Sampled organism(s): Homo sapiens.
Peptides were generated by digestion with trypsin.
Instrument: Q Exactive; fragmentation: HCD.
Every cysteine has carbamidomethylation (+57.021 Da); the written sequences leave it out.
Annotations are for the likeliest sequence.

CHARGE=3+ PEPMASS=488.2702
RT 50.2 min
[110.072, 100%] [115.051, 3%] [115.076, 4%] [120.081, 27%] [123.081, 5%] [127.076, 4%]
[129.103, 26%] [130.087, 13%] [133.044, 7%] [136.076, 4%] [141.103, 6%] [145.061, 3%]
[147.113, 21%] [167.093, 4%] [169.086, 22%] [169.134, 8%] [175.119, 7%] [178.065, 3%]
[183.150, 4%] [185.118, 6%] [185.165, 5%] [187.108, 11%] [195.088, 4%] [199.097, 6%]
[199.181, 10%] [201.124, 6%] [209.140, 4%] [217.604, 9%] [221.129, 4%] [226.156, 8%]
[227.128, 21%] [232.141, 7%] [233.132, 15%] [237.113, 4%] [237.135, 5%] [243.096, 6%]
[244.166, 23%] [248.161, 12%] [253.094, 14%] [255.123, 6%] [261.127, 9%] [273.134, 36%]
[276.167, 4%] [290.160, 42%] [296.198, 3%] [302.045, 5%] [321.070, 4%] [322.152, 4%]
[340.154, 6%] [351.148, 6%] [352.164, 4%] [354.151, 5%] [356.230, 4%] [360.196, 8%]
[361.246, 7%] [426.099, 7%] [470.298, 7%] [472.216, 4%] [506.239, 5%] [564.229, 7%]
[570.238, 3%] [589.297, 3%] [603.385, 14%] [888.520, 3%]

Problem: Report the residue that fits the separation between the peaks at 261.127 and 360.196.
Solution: The match is valine (V): gap 99.069, residue mass 99.068.

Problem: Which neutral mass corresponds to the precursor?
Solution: 1461.789 Da [(m/z − 1.00728) × 3].

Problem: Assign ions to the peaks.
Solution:
147.113	y1 +K
248.161	y2 +T
361.246	y3 +L
603.385	y4 +K[GG]
888.520	y7 +GDI
261.127	b2 +M[Oxidation]L
360.196	b3 +V
129.103	y1-H2O
130.087	y1-NH3
296.198	b3-CH4SO
233.132	a2

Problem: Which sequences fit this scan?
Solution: M[Oxidation]LVSGAGDIK[GG]LTK, 0.99